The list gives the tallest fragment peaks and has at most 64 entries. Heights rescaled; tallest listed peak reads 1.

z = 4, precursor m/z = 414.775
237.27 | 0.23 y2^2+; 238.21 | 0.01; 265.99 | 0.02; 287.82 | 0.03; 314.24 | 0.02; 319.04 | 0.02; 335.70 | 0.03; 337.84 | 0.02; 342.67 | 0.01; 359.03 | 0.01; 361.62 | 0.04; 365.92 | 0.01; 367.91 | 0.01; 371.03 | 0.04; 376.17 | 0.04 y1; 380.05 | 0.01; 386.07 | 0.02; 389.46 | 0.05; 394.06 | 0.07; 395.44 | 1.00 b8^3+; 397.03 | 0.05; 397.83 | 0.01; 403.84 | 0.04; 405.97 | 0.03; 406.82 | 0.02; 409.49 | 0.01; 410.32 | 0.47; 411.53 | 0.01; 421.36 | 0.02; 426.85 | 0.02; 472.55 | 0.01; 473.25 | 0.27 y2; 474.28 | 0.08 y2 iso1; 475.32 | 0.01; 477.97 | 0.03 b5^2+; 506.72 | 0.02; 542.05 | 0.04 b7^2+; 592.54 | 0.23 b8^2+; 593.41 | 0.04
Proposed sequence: AK(+229.16)K(+229.16)PAGATPK(+229.16) [almost certain, 99%]
Mods: a TMT 6/10/11-plex tag on K2, a TMT 6/10/11-plex tag on K3 and a TMT 6/10/11-plex tag on K10; Cleavages seen: 4 of 9; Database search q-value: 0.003

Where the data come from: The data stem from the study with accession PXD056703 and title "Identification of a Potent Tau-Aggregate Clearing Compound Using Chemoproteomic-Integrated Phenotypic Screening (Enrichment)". Origin (species): Homo sapiens. The sample: strain: SH-SY5Y; material: cell lysate; extract: streptavidin enrichment of probe-labelled proteins. Digestion enzyme: trypsin. Setup: Orbitrap Fusion Lumos, CID. The fragment scans are low resolution (about ±0.5 m/z).